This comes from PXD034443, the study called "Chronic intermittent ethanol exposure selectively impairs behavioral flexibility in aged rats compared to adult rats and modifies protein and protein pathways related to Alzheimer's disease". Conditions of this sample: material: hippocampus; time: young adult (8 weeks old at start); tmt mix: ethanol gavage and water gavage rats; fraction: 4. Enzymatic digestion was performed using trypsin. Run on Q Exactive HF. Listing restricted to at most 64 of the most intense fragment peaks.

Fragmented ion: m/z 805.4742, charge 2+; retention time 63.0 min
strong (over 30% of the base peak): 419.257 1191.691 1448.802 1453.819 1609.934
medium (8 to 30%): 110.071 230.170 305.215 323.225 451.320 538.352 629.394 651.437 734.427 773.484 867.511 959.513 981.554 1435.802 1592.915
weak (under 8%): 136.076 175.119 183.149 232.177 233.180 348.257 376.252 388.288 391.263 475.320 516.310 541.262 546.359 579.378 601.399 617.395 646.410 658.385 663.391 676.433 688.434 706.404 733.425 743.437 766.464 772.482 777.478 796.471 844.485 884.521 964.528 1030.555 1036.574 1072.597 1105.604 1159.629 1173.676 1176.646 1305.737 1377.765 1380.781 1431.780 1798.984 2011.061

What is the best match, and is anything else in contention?
[+304.2071]-NPINTDISK[+304.2071]
Confidence in the match: 99%

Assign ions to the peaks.
305.215 [whole tag] | 391.263 [a1] | 419.257 [b1] | 451.320 [y1] | 516.310 [b2] | 538.352 [y2] | 541.262 [int(PINTD)] | 601.399 [a3] | 629.394 [b3] | 651.437 [y3] | 743.437 [b4] | 766.464 [y4] | 796.471 [prec-H2O(2+)] | 844.485 [b5] | 867.511 [y5] | 959.513 [b6] | 964.528 [y6-NH3] | 981.554 [y6] | 1072.597 [b7] | 1159.629 [b8] | 1173.676 [y8-H2O] | 1191.691 [y8] | 1609.934 [prec]

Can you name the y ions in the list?
y1, y2, y3, y4, y5, y6 and y8.

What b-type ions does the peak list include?
b1, b2, b3, b4, b5, b6, b7 and b8.

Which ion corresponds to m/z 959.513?
m/z 959.513 = b6; the first 6 residues (NPINTD), charge 1+.